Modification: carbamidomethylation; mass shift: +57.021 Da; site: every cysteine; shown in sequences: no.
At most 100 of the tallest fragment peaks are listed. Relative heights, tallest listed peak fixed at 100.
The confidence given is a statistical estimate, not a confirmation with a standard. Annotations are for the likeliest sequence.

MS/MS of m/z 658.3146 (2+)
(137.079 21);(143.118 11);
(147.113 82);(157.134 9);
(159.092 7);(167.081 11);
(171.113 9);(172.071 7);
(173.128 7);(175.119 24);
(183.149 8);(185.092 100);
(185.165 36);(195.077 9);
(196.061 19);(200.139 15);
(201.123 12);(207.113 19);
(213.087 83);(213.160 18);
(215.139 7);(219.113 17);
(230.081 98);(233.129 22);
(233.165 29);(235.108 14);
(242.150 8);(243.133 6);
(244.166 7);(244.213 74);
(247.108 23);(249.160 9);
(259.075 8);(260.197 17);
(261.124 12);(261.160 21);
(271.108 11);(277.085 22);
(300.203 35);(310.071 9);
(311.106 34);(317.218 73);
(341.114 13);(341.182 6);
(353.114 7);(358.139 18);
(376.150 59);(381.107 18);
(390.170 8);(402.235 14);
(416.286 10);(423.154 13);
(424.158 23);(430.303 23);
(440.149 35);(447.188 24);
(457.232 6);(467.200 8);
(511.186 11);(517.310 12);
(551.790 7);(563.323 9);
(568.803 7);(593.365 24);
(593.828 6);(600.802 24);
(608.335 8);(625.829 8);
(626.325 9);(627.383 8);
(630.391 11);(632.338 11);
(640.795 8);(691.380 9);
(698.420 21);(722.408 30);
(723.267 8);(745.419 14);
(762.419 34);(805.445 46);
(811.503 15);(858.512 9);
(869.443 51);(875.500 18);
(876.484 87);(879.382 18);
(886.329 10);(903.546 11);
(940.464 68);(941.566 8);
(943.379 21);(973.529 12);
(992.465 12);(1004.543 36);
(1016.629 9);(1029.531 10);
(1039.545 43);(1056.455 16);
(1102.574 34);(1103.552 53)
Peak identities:
- y1 +K, 147.113
- y2 +L, 260.197
- y3 +G, 317.218
- y4 +I, 430.303
- y5 +Y, 593.365
- y6 +E, 722.408
- y7 +M[+15.9949], 869.443
- y9 +YA, 1103.552
- y10^2+ +P, 600.802
- b2 +DP, 213.087
- b3 +Y, 376.150
- b4 +A, 447.188
- b6 +M[+15.9949]E, 723.267
- b7 +Y, 886.329
- y7-CH4SO, 805.445
- y8-CH4SO, 876.484
- y9-CH4SO, 1039.545
- y10-CH4SO^2+, 568.803
- b2-H2O, 195.077
- b3-H2O, 358.139
- a2, 185.092
- M[+15.9949]EY internal, 440.149
- YAM[+15.9949]E internal, 511.186
First choice: DPYAM[+15.9949]EYIGLK
Estimated probability: 0.99
PTMs: oxidation on M5; Chemical formula: C60H90N12O19S; Bonds covered: 10 of 10; Protein: 4Fe-4S ferredoxin-type domain-containing protein (EHI_154450, B1N5A6); Species: Entamoeba histolytica; Stretches of unproven order: none

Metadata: The sample originates from Entamoeba histolytica HM-1:IMSS. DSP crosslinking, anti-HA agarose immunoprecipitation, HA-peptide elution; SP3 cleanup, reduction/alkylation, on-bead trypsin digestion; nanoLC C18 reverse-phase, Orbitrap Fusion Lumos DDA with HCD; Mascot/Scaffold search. Experimental condition: strain: HM-1:IMSS; material: trophozoites; genotype: empty vector (pEhEx-HA mock); treatment: DSP crosslinking; medium: BIS medium; extract: anti-HA co-immunoprecipitation eluate. The proteins underwent trypsin digestion. Instrument: Orbitrap Fusion Lumos.